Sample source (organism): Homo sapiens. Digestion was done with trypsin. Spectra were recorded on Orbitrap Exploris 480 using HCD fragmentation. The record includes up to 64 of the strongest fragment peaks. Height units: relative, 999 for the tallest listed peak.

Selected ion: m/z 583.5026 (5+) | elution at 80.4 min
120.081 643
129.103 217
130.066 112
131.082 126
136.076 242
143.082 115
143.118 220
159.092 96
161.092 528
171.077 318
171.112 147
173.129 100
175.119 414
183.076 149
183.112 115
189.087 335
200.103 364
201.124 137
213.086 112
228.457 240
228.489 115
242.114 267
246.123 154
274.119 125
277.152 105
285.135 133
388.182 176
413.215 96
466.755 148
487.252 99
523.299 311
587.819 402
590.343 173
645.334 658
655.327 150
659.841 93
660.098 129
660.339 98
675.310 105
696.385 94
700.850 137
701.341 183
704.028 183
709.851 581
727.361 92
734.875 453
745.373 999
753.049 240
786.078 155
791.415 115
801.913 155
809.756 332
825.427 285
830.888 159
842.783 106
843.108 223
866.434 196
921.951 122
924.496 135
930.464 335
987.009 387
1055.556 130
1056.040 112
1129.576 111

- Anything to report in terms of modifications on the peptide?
  No modification to report.

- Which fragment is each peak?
  175.12 y1 +R
590.34 y4 +WTK
466.76 y7 2+ +ARD
523.30 y8 2+ +L
587.82 y9 2+ +E
645.33 y10 2+ +D
709.85 y11 2+ +E
745.37 y12 2+ +A
801.91 y13 2+ +I
866.43 y14 2+ +E
930.46 y15 2+ +Q
987.01 y16 2+ +L
704.03 y17 3+ +H
753.05 y18 3+ +F
786.08 y19 3+ +V
809.76 y20 3+ +A
842.78 y21 3+ +V
189.09 b2 +TS
388.18 b4 +AQ
487.25 b5 +V
700.85 y11-H2O 2+
701.34 y11-NH3 2+
921.95 y15-NH3 2+
171.08 b2-H2O
242.11 b3-H2O
161.09 a2
143.12 internal-VA-CO
171.11 internal-VA
200.10 internal-AQ
285.14 internal-FH
120.08 imm. F
159.09 imm. W

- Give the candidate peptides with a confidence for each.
  TSAQVAVFHLQEIAEDELARDWTKR
Certainty: 0.99

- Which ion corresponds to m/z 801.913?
  The ion y13 2+ accounts for m/z 801.913: the last 13 residues (IAEDELARDWTKR), charge 2+.

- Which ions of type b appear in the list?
  b2, b4 and b5.

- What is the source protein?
  Zinc finger protein 512B (ZNF512B, Q96KM6), residues 685 to 709.